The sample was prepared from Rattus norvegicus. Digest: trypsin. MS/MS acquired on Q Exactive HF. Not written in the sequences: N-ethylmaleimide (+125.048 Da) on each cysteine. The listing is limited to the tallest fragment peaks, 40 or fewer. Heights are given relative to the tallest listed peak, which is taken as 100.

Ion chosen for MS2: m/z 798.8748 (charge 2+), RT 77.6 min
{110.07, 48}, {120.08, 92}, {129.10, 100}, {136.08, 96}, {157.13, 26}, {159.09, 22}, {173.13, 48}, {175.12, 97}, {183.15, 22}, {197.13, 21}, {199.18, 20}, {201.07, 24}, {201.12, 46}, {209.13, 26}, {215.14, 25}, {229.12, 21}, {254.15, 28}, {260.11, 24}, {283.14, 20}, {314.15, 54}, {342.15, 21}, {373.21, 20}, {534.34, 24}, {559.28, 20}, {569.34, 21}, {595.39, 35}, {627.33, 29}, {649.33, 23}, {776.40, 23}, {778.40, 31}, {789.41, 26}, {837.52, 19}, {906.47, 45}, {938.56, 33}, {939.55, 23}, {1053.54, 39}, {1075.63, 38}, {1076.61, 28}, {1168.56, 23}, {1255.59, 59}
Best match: LCSDFQEDIVFR
Reliability: confident, 99%
Chemical formula: C71H105N17O23S
Precursor mass error: +3.8 ppm
Cleavages seen: 7 of 11
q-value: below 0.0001
Protein: Mitofusin-1 (Mfn1, Q8R4Z9)
Location: 512-523
Organism: Rattus norvegicus
Ion assignments:
{110.07, 48} "?", {120.08, 92} "F immonium", {129.10, 100} "?", {136.08, 96} "?", {157.13, 26} "?", {159.09, 22} "?", {173.13, 48} "?", {175.12, 97} "y1", {183.15, 22} "?", {197.13, 21} "?", {199.18, 20} "?", {201.07, 24} "?", {201.12, 46} "?", {209.13, 26} "?", {215.14, 25} "?", {229.12, 21} "?", {254.15, 28} "?", {260.11, 24} "?", {283.14, 20} "?", {314.15, 54} "a2", {342.15, 21} "b2", {373.21, 20} "?", {534.34, 24} "y4", {559.28, 20} "?", {569.34, 21} "?", {595.39, 35} "?", {627.33, 29} "?", {649.33, 23} "?", {776.40, 23} "?", {778.40, 31} "y6", {789.41, 26} "?", {837.52, 19} "?", {906.47, 45} "y7", {938.56, 33} "?", {939.55, 23} "?", {1053.54, 39} "y8", {1075.63, 38} "?", {1076.61, 28} "?", {1168.56, 23} "y9", {1255.59, 59} "y10"